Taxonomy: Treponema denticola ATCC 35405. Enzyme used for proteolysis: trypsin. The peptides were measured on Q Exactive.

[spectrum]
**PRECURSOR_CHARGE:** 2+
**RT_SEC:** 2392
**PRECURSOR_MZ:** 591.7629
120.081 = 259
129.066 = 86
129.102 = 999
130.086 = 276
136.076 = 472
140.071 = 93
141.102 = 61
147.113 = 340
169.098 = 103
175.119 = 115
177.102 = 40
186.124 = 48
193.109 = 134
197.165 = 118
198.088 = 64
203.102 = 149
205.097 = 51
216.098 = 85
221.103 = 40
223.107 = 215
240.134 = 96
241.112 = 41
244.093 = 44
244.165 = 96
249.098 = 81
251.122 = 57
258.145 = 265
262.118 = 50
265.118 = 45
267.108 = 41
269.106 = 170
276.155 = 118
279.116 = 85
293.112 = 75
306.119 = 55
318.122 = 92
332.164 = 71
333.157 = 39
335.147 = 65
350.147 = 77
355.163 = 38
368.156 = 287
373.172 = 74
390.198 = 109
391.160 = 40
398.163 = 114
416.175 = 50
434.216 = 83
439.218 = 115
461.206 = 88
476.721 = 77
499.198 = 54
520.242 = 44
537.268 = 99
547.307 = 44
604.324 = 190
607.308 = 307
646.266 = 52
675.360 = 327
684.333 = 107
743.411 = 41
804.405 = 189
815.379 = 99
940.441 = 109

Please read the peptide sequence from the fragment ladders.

The uncharged mass of the precursor at m/z 591.7629 (2+) is 1181.511 Da.

The y ladder begins at 19.018 (water plus a proton) and is read from the C-terminus:
y1 147.113: +128.095 = K
y2 276.155: +129.042 = E
y3 390.198: +114.043 = N
y4 537.268: +147.070 = F
y5 684.333: +147.065 = F
y6 815.379: +131.046 = M
Remainder from the last y ion to MH+: 367.14 = residues left unassigned

Take a proton (1.007) as the start and read the b series from the N-terminus:
b? 368.156: +367.149 = residues left unassigned
b? 499.198: +131.042 = M
b? 646.266: +147.068 = F

What the steps support is {367.149}MFFNEK; they leave the rest open.

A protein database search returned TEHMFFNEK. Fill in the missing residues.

TEH weighs 367.149, for the gap of 367.149.
Its calculated mass is 1181.518 Da, and the precursor gives 1181.511.

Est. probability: 90%
Fragment annotation: 147.113 -> y1+; 276.155 -> y2+; 390.198 -> y3+; 537.268 -> y4+; 684.333 -> y5+; 815.379 -> y6+; 476.721 -> y7++; 368.156 -> b3+; 499.198 -> b4+; 646.266 -> b5+; 129.102 -> y1-H2O+; 130.086 -> y1-NH3+; 258.145 -> y2-H2O+; 373.172 -> y3-NH3+; 520.242 -> y4-NH3+; 350.147 -> b3-H2O+; 203.102 -> a2+; 391.160 -> int. FNE; 416.175 -> int. HMF; 120.081 -> Imm-F
Likely interfering peptide: KIGFEPAYEK (2+), giving 439.218 -> y3+; 607.308 -> y5+; 743.411 -> b7+; 940.441 -> y8+